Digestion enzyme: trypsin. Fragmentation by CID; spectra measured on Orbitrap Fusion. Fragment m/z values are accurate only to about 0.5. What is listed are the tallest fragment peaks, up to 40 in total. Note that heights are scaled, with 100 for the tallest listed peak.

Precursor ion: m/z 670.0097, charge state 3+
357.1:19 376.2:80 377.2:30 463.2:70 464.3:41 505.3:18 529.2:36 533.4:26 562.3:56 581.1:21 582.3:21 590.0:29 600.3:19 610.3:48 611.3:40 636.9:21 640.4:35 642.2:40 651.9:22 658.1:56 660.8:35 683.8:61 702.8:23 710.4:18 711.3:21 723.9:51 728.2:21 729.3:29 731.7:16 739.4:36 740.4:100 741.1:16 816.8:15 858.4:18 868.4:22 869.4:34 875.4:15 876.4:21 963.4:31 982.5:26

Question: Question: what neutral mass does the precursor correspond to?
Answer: With 1.00728 as the proton mass, (m/z − 1.00728) × 3 = 2007.007 Da.

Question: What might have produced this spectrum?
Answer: {"NDEAVLSTIQNNFGEK(tmt)": 0.99}

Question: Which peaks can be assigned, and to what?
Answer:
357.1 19 ?
376.2 80 y1
377.2 30 ?
463.2 70 b9-H2O 2+
464.3 41 ?
505.3 18 y2
529.2 36 b5
533.4 26 y7 2+
562.3 56 y3
581.1 21 ?
582.3 21 ?
590.0 29 y8 2+
600.3 19 ?
610.3 48 ?
611.3 40 ?
636.9 21 ?
640.4 35 y9 2+
642.2 40 b6
651.9 22 ?
658.1 56 ?
660.8 35 ?
683.8 61 y10 2+
702.8 23 ?
710.4 18 ?
711.3 21 b7-H2O
723.9 51 b13 2+
728.2 21 ?
729.3 29 b7
731.7 16 ?
739.4 36 ?
740.4 100 y11 2+
741.1 16 ?
816.8 15 ?
858.4 18 ?
868.4 22 ?
869.4 34 ?
875.4 15 ?
876.4 21 ?
963.4 31 ?
982.5 26 ?

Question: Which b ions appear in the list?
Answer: b5, b6, b7 and b13.

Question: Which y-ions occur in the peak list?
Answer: y1, y2, y3, y7, y8, y9, y10 and y11.

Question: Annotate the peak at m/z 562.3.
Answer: The ion at m/z 562.3 is y3, corresponding to the last 3 residues (GEK), charge 1+.

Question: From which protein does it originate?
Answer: GTPase IMAP family member 8 (GIMAP8, Q8ND71), residues 339 to 354.